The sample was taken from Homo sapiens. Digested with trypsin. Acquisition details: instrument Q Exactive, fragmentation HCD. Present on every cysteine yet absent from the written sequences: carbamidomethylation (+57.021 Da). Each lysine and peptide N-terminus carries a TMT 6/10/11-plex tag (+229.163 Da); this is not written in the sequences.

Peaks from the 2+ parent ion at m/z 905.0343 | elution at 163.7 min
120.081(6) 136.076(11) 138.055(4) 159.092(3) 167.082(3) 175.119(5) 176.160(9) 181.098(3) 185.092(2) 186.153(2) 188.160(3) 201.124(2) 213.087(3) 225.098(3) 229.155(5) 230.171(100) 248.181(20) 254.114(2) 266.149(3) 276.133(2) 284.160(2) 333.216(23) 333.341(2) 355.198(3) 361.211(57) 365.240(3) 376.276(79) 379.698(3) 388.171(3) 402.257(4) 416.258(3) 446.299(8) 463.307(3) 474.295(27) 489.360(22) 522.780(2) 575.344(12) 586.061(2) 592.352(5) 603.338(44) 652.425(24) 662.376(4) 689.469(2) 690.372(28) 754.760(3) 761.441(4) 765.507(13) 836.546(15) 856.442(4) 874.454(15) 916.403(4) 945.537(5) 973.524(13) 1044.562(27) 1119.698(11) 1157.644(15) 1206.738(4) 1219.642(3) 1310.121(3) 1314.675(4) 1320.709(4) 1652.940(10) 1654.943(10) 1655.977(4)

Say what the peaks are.
136.076	Y immonium
167.082	int. SP-H2O
185.092	int. SP
230.171	cleaved tag
266.149	int. PSV-H2O
284.160	int. PSV
333.216	a1
355.198	int. PSVA
361.211	b1
376.276	y1
446.299	a2
474.295	b2
489.360	y2
575.344	a3
603.338	b3
652.425	y3
662.376	a4
690.372	b4
765.507	y4
836.546	y5
856.442	b6-H2O
874.454	b6
973.524	b7
1044.562	b8
1119.698	y8
1157.644	b9
1206.738	y9
1320.709	b10

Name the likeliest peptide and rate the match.
MLESPSVAIYIK [99%]

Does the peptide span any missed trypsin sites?
Count: 0.

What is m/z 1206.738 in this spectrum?
It is y9 at m/z 1206.738: the last 9 residues (SPSVAIYIK), charge 1+.

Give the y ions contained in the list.
y1, y2, y3, y4, y5, y8 and y9.